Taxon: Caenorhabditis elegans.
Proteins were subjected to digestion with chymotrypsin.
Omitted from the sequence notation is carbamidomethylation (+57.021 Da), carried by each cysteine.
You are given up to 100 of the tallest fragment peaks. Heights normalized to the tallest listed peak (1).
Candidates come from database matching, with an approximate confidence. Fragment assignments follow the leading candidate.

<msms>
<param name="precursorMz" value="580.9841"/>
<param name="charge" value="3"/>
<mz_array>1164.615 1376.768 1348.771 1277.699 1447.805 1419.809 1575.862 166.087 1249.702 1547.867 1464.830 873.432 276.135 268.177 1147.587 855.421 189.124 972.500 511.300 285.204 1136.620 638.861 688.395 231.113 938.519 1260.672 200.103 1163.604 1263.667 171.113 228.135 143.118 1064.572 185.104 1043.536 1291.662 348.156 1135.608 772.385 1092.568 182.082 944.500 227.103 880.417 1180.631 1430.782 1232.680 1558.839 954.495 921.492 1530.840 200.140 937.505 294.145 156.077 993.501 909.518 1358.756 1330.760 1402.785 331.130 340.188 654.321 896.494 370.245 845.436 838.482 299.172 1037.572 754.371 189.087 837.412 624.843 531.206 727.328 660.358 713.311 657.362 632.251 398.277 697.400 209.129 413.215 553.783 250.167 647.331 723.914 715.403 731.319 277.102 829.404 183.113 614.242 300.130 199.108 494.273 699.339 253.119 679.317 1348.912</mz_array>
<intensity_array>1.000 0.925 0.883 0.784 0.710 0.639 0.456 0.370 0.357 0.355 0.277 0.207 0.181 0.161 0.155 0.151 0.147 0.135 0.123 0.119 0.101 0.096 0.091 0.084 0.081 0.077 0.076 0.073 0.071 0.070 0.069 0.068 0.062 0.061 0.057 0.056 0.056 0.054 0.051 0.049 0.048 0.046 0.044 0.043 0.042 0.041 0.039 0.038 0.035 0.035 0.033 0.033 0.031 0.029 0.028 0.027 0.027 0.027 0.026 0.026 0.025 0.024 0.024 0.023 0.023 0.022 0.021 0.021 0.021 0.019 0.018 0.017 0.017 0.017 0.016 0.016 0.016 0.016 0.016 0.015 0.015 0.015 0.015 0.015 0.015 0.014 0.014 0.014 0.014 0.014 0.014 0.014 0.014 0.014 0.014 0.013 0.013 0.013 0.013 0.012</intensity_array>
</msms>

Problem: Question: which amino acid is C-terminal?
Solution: Phenylalanine, written F.

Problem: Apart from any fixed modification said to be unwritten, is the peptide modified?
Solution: No, there is none to report.

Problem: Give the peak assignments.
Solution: 1164.615 = b10; 1376.768 = b12; 1348.771 = a12; 1277.699 = b11; 1447.805 = b13; 1419.809 = a13; 1575.862 = b14; 166.087 = y1; 1249.702 = a11; 1547.867 = a14; 276.135 = y2-H2O; 268.177 = b2-NH3; 1147.587 = b10-NH3; 511.300 = b4; 285.204 = b2; 1136.620 = a10; 938.519 = b8; 1260.672 = b11-NH3; 200.103 = internal AQ; 171.113 = internal VA; 143.118 = internal VA-CO; 348.156 = y3-NH3; 227.103 = internal PE; 1430.782 = b13-NH3; 1558.839 = b14-NH3; 921.492 = b8-NH3; 294.145 = y2; 1358.756 = b12-H2O; 340.188 = internal PEI; 654.321 = internal PEPSSR; 299.172 = internal VAQ; 715.403 = b13-H2O²⁺; 199.108 = internal PE-CO; 494.273 = b4-NH3

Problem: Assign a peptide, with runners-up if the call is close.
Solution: KRPEPSSRPEIVAQF (99%)

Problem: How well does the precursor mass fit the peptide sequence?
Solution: The m/z should be 580.9846 in theory, so the error is -0.8 ppm.